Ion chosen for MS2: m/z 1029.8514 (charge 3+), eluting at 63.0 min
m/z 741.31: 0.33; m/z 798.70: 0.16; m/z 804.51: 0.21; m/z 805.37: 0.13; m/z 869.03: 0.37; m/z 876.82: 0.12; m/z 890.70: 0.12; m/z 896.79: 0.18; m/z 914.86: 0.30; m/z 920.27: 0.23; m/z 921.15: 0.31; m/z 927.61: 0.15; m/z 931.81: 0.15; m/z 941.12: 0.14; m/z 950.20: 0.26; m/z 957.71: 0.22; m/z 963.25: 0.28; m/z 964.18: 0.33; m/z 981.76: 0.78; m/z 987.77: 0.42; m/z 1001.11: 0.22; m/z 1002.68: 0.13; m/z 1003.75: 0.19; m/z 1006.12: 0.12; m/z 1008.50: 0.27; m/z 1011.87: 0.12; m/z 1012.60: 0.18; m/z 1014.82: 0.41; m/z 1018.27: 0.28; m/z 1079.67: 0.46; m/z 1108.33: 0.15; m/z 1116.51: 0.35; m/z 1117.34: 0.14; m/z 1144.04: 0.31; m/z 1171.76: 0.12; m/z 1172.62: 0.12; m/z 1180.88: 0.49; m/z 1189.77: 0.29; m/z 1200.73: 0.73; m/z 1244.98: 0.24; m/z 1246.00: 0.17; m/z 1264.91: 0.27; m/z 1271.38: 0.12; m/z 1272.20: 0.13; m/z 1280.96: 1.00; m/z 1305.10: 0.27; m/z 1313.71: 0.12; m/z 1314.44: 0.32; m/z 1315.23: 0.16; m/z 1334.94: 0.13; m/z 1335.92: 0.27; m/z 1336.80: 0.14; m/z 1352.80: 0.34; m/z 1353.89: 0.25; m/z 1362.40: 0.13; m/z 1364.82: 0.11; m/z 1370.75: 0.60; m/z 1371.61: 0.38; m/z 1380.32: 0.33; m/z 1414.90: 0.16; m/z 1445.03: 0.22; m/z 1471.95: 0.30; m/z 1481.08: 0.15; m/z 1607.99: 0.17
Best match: (cam)-LPIIDIAPYDIGGPDQEFGVDIGPVC(cam)FL (less likely)
Ions assigned: y8 920.27, y12 1352.80, b8 890.70, b15 1607.99, b15 2+ 804.51, b22-H2O 2+ 1189.77, y12 isotope 1353.89

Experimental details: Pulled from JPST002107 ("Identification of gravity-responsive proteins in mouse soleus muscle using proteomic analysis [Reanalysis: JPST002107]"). This sample is of Mus musculus origin. Experimental condition: strain: C57BL/6J; material: soleus muscle; treatment: hindlimb unloading. The digestion used trypsin. Instrument | LTQ Orbitrap Elite. Expect fragment mass errors of up to 0.5 m/z.